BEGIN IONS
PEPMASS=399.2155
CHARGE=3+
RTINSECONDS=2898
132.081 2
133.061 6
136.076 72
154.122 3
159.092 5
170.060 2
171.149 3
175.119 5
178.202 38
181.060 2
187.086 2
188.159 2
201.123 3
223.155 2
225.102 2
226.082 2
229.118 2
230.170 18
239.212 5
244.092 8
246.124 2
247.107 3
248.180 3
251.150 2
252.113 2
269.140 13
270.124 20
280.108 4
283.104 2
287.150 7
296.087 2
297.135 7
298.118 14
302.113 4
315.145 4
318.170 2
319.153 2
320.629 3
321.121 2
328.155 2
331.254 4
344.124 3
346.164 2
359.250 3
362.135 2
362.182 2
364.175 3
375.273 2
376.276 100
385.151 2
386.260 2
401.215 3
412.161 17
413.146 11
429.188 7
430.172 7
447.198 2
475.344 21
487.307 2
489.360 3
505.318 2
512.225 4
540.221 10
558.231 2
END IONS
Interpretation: QWDQYVK[TMT6plex] - 0.98
Elemental formula: C53[13C]4H83N12[15N]O15; Precursor mass error: +0.9 ppm; Bond coverage: 5 of 6; Protein: Phosphatidylcholine transfer protein (Pctp, P53808); Organism: Mus musculus; Residues whose order the peaks leave open: Q1-W2
Peak annotations:
- y1, 376.28
- immonium Y, 136.08
- y2, 475.34
- cleaved tag, 230.17
- b3-18, 412.16
- b2-17, 298.12
- b3-17, 413.15
- b4-18, 540.22
- DQ internal, 244.09
- b2-18, 297.14
- b3, 430.17
- a2, 287.15
- immonium W, 159.09
- b2, 315.15
- WD internal, 302.11
- y1-17, 359.25
- b4, 558.23

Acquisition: Sample source (organism): Mus musculus. The sample: run type: fraction series; material: liver; genotype: Hlcs floxed; time: 24 h fasted; tmt mix: eGFP-injected control and iCre-injected Hlcs liver knockout; fraction: 18. Cleaved with trypsin. For these measurements the instrument was Orbitrap Fusion Lumos and fragmentation was done by HCD.